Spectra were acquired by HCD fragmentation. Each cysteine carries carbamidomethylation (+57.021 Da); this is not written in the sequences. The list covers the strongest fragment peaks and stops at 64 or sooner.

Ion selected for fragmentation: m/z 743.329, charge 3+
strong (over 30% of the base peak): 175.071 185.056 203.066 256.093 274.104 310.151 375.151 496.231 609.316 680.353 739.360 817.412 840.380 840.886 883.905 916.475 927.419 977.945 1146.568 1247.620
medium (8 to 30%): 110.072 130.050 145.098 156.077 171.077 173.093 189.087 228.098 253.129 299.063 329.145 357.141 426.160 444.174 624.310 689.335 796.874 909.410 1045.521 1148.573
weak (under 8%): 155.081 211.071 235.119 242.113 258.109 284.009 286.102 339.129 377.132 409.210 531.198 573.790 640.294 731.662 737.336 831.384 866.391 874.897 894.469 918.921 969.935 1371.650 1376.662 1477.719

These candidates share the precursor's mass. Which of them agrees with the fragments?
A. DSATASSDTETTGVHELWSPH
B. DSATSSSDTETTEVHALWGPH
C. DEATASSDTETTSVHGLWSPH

B fits best. A count of matched b and y ions gives 7 for A, 25 for B and 2 for C.

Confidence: very strong, 99%
Explained peaks: 185.056 [b2-H2O], 256.093 [b3-H2O], 927.419 [y17++], 817.412 [y7], 310.151 [y3], 883.905 [y16++], 496.231 [y4], 203.066 [b2], 175.071 [a2], 840.886 [y15++ M+1], 375.151 [b4], 1247.620 [y11], 739.360 [y13++], 609.316 [y5], 916.475 [y8], 977.945 [y18++], 274.104 [b3], 840.380 [y15++], 1146.568 [y10], 680.353 [y6], 156.077 [y1], 1045.521 [y9], 253.129 [y2], 357.141 [b4-H2O], 444.174 [b5-H2O], 796.874 [y14++], 110.072 [imm(H)], 173.093 [internal AT], 624.310 [y11++], 171.077 [internal TS-H2O], 189.087 [internal TS], 145.098 [internal AT-CO], 874.897 [y16-H2O++], 1376.662 [y12], 409.210 [y7++], 235.119 [y2-H2O], 573.790 [y10++], 831.384 [y15-H2O++], 737.336 [parent-H2O+++], 377.132 [internal SSSD], 1477.719 [y13], 155.081 [internal GP]